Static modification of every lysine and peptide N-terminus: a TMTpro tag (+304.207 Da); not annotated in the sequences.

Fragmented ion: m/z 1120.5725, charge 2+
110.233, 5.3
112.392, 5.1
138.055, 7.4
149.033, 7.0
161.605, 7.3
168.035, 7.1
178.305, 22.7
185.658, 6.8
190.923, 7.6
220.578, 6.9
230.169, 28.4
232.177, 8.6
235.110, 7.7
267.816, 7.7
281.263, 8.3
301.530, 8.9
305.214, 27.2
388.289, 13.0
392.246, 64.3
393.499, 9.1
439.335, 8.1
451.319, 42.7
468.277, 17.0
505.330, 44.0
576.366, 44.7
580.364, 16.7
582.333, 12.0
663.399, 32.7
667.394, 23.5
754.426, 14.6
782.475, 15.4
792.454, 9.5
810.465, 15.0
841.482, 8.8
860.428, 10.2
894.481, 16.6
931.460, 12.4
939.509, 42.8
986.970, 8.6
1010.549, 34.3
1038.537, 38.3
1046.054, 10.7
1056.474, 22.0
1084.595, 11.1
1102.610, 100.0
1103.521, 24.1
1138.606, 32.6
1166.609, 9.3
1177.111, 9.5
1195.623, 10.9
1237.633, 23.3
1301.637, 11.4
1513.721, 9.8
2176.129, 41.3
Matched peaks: {"451.319": "y1 +K", "580.364": "y2 +E", "667.394": "y3 +S", "754.426": "y4 +S", "1301.637": "y10", "392.246": "b1 +S", "505.330": "b2 +L", "576.366": "b3 +A", "663.399": "b4 +S", "810.465": "b5 +F", "939.509": "b6 +E", "1010.549": "b7 +A", "1138.606": "b8 +Q", "1195.623": "b9 +G", "894.481": "y6-64", "1038.537": "y8-64", "1237.633": "y10-64", "792.454": "b5-18", "782.475": "a5", "305.214": "whole tag"}
Matches:
  SLASFEAQGSGM(+15.99)SSEK (prob. 99%)
Elemental formula: C82[13C]14H156N20[15N]4O34S; Calculated monoisotopic mass: 2239.1288 Da; Explained intensity: 53%; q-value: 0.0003; Species: Mus musculus; Stretches of unproven order: S10-M12

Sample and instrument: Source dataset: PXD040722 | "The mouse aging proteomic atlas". This one is from Mus musculus. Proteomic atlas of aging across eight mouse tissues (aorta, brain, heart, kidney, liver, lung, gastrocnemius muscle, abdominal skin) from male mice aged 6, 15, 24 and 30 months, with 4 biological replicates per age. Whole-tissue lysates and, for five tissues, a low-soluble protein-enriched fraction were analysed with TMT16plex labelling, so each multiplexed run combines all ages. The proteins had been digested by trypsin. MS instrument: Orbitrap Fusion Lumos.